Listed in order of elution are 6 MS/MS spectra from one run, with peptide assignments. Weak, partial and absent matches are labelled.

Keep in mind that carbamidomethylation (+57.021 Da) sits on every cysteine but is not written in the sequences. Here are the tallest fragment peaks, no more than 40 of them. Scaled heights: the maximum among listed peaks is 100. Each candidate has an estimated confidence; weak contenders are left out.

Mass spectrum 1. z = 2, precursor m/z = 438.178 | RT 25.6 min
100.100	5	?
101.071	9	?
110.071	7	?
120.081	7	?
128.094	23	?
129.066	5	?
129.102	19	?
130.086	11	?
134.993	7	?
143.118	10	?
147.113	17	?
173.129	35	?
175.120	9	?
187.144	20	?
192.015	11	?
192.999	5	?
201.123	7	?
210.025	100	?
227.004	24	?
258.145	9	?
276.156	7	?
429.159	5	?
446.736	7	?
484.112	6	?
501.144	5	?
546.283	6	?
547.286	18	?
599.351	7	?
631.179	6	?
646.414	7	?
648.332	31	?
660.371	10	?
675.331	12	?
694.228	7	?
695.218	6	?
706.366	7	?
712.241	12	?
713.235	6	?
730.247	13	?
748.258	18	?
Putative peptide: no reliable match

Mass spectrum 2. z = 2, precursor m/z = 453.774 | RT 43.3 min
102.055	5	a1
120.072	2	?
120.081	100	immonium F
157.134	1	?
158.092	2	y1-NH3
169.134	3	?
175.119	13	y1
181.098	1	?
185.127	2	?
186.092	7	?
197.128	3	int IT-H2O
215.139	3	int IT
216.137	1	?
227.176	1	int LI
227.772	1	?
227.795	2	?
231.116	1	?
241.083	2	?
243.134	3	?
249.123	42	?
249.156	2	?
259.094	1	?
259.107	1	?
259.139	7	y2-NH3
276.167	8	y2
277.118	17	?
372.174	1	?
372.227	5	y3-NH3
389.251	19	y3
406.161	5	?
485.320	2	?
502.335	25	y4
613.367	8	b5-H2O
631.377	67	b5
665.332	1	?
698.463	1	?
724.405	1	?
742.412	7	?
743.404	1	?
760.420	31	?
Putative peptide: EKFLITR (tentative); alternatively EFKLITR (speculative)
The order of two neighbouring residues is in doubt.

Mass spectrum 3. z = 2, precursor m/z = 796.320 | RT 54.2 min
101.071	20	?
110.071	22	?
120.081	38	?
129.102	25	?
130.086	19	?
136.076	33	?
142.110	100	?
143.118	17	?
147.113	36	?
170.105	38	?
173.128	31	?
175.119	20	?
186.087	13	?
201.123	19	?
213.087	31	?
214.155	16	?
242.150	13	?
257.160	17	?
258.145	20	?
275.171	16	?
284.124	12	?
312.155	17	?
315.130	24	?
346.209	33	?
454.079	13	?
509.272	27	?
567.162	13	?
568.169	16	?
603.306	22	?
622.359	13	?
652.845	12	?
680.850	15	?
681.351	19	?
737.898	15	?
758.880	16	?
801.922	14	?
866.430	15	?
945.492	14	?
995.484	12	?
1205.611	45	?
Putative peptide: unknown

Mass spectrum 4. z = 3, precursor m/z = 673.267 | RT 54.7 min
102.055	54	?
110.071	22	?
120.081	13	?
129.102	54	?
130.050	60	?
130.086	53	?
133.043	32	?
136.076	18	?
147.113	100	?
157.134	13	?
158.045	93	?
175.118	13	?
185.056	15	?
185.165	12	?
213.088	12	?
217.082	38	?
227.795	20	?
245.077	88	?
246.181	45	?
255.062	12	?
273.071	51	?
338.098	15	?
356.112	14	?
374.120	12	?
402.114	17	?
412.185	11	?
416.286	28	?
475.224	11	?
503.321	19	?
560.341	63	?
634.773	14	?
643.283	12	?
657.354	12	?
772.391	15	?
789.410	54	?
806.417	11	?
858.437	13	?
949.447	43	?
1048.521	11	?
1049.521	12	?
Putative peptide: not identified

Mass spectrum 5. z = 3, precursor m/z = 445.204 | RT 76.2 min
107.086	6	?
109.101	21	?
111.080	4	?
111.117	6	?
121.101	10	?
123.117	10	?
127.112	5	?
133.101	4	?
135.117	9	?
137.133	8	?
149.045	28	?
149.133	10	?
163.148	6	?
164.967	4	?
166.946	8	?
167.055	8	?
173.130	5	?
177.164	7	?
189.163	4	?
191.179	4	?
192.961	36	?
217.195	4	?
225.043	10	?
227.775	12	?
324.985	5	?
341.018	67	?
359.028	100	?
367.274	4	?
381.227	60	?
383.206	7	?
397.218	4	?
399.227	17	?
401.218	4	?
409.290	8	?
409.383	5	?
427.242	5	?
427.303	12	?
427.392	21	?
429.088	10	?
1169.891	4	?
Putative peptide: unassigned

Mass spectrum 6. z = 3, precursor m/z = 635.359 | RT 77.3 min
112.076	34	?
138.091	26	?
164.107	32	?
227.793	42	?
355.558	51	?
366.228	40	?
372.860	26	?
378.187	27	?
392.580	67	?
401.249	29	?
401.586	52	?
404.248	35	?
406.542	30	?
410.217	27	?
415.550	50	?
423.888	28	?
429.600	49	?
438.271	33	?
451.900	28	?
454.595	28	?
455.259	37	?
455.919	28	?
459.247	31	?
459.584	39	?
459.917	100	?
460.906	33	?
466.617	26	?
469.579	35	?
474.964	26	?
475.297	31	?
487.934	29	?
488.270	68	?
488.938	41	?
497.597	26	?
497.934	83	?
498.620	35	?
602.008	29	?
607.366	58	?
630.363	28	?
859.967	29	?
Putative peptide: unidentified

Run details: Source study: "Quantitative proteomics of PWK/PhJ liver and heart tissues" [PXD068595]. In terms of species, the sample is from Mus musculus. Conditions of this sample: strain: PWK/PhJ; material: heart. Peptides were produced with trypsin as the protease. The peptide ions were fragmented by HCD; the mass spectrometer was Orbitrap Exploris 480.